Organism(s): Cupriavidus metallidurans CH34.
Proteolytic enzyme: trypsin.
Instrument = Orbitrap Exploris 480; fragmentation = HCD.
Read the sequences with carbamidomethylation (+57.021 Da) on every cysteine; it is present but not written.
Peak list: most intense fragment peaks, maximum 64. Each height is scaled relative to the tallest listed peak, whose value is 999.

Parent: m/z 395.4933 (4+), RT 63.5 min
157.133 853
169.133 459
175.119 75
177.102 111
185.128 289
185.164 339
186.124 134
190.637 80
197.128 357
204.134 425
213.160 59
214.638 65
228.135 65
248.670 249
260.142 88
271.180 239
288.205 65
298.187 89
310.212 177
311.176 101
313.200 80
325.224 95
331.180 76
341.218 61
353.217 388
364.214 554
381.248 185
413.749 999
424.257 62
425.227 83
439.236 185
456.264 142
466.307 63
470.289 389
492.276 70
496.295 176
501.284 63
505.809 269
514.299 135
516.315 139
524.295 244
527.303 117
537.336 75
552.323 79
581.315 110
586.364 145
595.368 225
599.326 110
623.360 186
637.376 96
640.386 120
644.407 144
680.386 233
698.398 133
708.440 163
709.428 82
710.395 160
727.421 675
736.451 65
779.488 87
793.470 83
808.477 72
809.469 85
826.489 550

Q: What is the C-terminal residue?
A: K = lysine.

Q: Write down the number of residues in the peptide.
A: Residues: 15.

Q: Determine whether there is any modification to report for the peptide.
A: No reportable modification.

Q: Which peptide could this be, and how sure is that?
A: MKPVIALVGRPNVGK (very high)

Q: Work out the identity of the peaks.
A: 413.749: y8++, 157.133: internal IA-CO, 727.421: y7, 364.214: y7++, 826.489: y8, 169.133: internal PV-CO, 204.134: y2, 470.289: y9++, 197.128: internal PV, 185.164: internal VI-CO, 185.128: internal IA, 505.809: y10++, 623.360: b6-NH3, 381.248: internal PVIA, 439.236: b4-NH3, 310.212: internal PVI, 710.395: y7-NH3, 456.264: b4, 514.299: y5, 186.124: y2-H2O, 640.386: b6, 325.224: internal KPV, 260.142: b2, 809.469: y8-NH3, 425.227: internal GRPN, 313.200: internal VGR, 552.323: b5-NH3, 341.218: internal ALVG, 213.160: internal VI

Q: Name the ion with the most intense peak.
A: The ion observed at m/z 413.749 is y8++. It represents the last 8 residues (VGRPNVGK), charge 2+.

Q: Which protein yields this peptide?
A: GTPase Der (der, Q1LLJ5), residues 1 to 15.

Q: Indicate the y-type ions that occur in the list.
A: y2, y5, y7, y8, y9 and y10.

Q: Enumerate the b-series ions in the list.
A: b2, b4 and b6.